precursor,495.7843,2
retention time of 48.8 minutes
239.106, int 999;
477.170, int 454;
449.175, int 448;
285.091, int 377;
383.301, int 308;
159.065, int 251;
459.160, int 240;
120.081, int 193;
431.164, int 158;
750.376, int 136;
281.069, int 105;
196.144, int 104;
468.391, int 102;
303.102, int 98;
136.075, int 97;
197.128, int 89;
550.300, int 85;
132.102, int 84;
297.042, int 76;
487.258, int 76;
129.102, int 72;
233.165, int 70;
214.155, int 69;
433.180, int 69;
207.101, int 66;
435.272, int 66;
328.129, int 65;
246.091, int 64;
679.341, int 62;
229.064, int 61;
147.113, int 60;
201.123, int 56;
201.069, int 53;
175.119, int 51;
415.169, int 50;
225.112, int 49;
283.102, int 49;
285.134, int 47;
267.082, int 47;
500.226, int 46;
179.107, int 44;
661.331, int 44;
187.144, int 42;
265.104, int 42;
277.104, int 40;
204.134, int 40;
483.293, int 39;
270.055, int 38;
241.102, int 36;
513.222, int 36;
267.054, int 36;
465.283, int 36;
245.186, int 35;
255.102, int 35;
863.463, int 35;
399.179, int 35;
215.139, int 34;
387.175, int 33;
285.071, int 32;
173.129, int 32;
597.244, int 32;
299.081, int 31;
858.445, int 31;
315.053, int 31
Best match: unassigned
Observed mass: 989.554 Da

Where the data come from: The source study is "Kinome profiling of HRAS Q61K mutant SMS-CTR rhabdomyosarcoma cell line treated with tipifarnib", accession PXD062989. Sample origin: Homo sapiens. Proteins were proteolysed with trypsin. These are HCD spectra acquired on Q Exactive HF.